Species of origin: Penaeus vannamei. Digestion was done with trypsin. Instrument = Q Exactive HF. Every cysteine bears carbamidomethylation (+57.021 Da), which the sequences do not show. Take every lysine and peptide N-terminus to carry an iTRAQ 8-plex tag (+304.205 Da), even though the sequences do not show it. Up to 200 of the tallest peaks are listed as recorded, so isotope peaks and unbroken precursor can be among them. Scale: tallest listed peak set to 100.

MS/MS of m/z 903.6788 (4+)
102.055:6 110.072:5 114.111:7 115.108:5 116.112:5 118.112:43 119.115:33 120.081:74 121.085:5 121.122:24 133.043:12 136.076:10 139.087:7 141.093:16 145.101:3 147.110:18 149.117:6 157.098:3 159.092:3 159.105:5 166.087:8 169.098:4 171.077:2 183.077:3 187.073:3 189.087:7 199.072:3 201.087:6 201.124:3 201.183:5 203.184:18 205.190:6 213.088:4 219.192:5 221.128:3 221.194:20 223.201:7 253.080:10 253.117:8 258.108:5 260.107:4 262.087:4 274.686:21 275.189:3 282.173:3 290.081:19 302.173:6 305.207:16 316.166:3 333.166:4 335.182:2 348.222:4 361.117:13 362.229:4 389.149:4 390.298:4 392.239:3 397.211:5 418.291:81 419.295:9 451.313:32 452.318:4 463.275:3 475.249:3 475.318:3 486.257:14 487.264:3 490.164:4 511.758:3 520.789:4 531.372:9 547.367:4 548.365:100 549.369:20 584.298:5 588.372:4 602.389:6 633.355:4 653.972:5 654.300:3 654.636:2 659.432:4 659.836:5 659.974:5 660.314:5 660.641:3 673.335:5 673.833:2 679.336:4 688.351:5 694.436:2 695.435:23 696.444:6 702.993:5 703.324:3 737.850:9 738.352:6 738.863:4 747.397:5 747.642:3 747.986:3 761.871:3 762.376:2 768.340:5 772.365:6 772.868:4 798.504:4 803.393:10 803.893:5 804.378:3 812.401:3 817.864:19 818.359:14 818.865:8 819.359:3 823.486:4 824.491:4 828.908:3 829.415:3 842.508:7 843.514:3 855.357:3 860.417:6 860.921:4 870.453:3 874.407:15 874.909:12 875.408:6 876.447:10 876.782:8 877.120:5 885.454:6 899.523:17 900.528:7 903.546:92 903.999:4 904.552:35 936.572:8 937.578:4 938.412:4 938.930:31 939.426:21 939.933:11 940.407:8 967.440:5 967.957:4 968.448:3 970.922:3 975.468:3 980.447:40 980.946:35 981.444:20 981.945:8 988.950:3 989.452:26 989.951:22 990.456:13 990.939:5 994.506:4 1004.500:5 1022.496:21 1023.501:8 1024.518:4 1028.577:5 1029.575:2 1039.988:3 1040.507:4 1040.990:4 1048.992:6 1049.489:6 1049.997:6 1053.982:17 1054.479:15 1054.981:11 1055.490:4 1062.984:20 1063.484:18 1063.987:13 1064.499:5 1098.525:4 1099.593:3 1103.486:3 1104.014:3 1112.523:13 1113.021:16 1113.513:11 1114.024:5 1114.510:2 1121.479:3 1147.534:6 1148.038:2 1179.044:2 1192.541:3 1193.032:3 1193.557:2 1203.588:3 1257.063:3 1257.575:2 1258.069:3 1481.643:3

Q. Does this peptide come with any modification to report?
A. No modification to report.

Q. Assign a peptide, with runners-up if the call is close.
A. GLCYSHPPEECIETFVCEAEGFFPK
Certainty: very strong, 99%

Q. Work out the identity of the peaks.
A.
mz,ion
102.055,immonium E
110.072,immonium H
114.111,tag reporter
115.108,tag reporter
116.112,tag reporter
118.112,tag reporter
119.115,tag reporter
121.122,tag reporter
133.043,immonium C(cam)
136.076,immonium Y
183.077,int(EA-H2O)
187.073,int(EG)
201.087,int(EA)
258.108,int(AEG)
260.107,int(VC)
262.087,int(EC-CO)
274.686,y2++
275.189,y2++ isotope
290.081,int(EC)
348.222,y3++
361.117,int(CEA)
362.229,b1
389.149,int(VCE)
451.313,y1
452.318,y1 isotope
475.318,b2
511.758,b6++
548.365,y2
549.369,y2 isotope
673.335,b9++
673.833,b9++ isotope
695.435,y3
696.444,y3 isotope
737.850,b10++
738.352,b10++ isotope
817.864,b11++
818.359,b11++ isotope
818.865,b11++ 2nd isotope
819.359,b11++ 3rd isotope
824.491,y4-H2O
842.508,y4
843.514,y4 isotope
874.407,b12++
874.909,b12++ isotope
875.408,b12++ 2nd isotope
885.454,b5
899.523,y5
900.528,y5 isotope
938.930,b13++
939.426,b13++ isotope
939.933,b13++ 2nd isotope
980.447,b14-H2O++
980.946,b14-H2O++ isotope
981.444,b14-H2O++ 2nd isotope
981.945,b14-H2O++ 3rd isotope
989.452,b14++
989.951,b14++ isotope
990.456,b14++ 2nd isotope
994.506,a6
1004.500,b6-H2O
1022.496,b6
1023.501,b6 isotope
1028.577,y6
1029.575,y6 isotope
1053.982,b15-H2O++
1054.479,b15-H2O++ isotope
1054.981,b15-H2O++ 2nd isotope
1055.490,b15-H2O++ 3rd isotope
1062.984,b15++
1063.484,b15++ isotope
1063.987,b15++ 2nd isotope
1099.593,y7
1112.523,b16++
1113.021,b16++ isotope
1113.513,b16++ 2nd isotope
1192.541,b17++
1257.063,b18++
1257.575,b18++ isotope
1258.069,b18++ 2nd isotope

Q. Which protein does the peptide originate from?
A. Peritrophin-44-like protein (C7M84_000706, A0A423TVS6), residues 207 to 231.

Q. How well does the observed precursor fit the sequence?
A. A theoretical m/z of 903.6831 puts the error at -4.7 ppm.

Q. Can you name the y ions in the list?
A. y1, y2, y3, y4, y5, y6 and y7.